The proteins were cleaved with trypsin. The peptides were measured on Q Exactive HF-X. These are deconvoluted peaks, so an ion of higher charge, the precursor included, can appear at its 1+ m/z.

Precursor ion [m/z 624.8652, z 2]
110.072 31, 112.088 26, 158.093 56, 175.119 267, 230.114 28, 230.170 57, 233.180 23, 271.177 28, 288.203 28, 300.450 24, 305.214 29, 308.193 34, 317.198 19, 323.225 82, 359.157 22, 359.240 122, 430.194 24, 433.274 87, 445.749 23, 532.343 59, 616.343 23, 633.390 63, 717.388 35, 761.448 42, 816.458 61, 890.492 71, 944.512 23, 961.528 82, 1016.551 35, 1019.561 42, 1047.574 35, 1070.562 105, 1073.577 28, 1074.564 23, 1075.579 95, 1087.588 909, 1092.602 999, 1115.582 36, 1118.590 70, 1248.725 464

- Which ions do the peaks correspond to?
  m/z 175.12: y1
m/z 288.20: y2
m/z 359.24: y3
m/z 616.34: y5
m/z 717.39: y6
m/z 816.46: y7
m/z 433.27: b1
m/z 532.34: b2
m/z 633.39: b3
m/z 761.45: b4
m/z 890.49: b5
m/z 961.53: b6
m/z 158.09: y1-17
m/z 271.18: y2-17
m/z 1248.73: parent
m/z 359.16: internal TQE
m/z 430.19: internal TQEA
m/z 112.09: R-17 immonium
m/z 305.21: tag ion

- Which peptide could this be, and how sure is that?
  (tmtpro)-QVTQEAIR (prob. 0.99)

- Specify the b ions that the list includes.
  b1, b2, b3, b4, b5 and b6.

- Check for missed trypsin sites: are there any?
  No, none.

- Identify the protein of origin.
  Titin (TTN, Q8WZ42), residues 549 to 556.

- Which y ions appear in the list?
  y1, y2, y3, y5, y6 and y7.